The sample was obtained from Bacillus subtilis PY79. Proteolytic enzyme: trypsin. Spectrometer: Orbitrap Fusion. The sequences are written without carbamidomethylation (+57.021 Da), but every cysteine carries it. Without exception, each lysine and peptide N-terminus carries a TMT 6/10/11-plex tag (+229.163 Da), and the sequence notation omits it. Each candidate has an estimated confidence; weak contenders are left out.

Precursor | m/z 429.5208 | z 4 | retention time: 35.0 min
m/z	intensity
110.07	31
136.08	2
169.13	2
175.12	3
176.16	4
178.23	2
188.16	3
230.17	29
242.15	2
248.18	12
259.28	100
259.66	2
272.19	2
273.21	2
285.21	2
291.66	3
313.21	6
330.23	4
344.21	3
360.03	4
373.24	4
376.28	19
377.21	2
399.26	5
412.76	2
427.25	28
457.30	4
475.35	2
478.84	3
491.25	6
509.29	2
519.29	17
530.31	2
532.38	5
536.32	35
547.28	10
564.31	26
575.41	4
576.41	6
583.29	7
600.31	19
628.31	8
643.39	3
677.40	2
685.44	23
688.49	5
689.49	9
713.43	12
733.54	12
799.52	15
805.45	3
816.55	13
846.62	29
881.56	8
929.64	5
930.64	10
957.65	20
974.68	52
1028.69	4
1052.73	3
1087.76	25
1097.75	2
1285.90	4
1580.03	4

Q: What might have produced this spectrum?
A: M[Oxidation]NHLQLKK
Confidence in the match: 99%

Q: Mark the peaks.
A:
y4	974.68
immonium H	110.07
whole tag	230.17
y3	846.62
b2-CH4SO	427.25
b3-CH4SO	564.31
y5	1087.76
y4-NH3	957.65
a3	600.31
y1	376.28
y2	733.54
b3	628.31
b2	491.25
b5-CH4SO	805.45
b1	377.21
b4-CH4SO	677.40

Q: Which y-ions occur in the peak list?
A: y1, y2, y3, y4 and y5.